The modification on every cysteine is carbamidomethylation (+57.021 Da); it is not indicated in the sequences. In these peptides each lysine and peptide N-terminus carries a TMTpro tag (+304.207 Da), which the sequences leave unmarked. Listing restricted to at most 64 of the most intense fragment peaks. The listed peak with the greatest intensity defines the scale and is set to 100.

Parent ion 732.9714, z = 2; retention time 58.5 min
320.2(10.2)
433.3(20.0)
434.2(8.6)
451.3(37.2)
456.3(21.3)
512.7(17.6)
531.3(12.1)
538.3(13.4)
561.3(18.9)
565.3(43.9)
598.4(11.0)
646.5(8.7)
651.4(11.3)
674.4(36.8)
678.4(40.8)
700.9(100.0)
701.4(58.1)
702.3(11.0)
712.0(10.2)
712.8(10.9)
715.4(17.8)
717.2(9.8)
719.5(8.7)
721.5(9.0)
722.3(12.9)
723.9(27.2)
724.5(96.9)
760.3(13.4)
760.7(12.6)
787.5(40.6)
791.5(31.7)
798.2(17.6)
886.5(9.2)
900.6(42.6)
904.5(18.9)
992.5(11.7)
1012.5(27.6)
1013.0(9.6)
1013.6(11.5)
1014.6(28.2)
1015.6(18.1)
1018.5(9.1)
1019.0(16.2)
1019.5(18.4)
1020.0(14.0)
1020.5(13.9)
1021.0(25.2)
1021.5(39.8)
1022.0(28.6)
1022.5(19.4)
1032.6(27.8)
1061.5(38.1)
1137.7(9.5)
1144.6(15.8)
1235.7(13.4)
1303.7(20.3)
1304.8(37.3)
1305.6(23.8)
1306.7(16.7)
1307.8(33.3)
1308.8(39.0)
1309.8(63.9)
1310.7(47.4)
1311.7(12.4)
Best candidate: QQLLLNK (confidence 99%)
Mods: only the fixed ones; Calculated mass: 1463.9321 Da; Precursor error: -2.6 ppm; Bonds covered: 6 of 6; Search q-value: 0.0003
Assigned peaks: y(1) +K (451.3), y(2) +N (565.3), y(3) +L (678.4), y(4) +L (791.5), y(5) +L (904.5), y(6) +Q (1032.6), b(1) +Q (433.3), b(2) +Q (561.3), b(3) +L (674.4), b(4) +L (787.5), b(5) +L (900.6), b(6) +N (1014.6), a(3) (646.5), p-H2O 2+ (723.9)

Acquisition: Taxonomy: Homo sapiens. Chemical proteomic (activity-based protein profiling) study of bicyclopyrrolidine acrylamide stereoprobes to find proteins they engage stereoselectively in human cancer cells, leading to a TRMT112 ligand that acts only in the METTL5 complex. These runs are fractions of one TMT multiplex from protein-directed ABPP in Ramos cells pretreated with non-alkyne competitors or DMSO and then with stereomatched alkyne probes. The sample: strain: Ramos; material: cells; extract: streptavidin enrichment of probe-labelled proteins (protein-directed ABPP); method: TMT multiplex, MS3, Orbitrap; multiplexed conditions: DMSO or competitors FWG-1A, FWG-1B, FWG-2A, FWG-2B (50 µM, 3 h) followed by alkyne probes FWG-3A, FWG-3B, FWG-4A, FWG-4B (10 µM, 1 h); fraction: 09. Protease used: trypsin. Peptides were fragmented with CID. Low-resolution MS/MS; allow 0.5 m/z on fragment masses.